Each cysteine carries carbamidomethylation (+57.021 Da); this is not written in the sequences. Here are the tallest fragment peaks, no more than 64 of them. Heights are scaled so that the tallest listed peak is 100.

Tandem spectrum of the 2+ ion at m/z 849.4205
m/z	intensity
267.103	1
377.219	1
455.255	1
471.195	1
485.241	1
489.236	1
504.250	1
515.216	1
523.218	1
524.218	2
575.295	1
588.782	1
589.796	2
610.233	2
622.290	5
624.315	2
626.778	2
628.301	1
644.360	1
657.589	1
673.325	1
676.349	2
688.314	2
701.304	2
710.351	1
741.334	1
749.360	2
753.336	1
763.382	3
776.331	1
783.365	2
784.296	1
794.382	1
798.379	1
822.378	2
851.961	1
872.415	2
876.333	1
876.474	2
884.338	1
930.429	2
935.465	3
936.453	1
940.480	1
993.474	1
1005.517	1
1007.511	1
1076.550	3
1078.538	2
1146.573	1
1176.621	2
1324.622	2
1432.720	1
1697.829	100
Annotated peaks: 575.295 (y5) | 676.349 (y6) | 763.382 (y7) | 876.474 (y8) | 1005.517 (y9) | 1076.550 (y10) | 523.218 (b4) | 622.290 (b5) | 822.378 (b7) | 935.465 (b8) | 588.782 (b11-H2O^2) | 794.382 (a7) | 1697.829 (prec)
Hits:
- HEQQVAELSTAEVEK (0.90)
Modifications: none
Calculated monoisotopic mass: 1696.8268 Da
Bonds covered: 7 of 14
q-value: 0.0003
Neutral mass: 1696.826 Da

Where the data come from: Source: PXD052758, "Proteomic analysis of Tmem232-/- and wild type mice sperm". The sample was obtained from Mus musculus. Experimental condition: material: sperm from caudal epididymis; time: 8 weeks old; multiplexed genotypes: Tmem232 knockout and wild type. Digested with trypsin. Source instrument: timsTOF Pro. Multiply charged fragments may be listed at their singly charged m/z, since the data were charge-deconvoluted.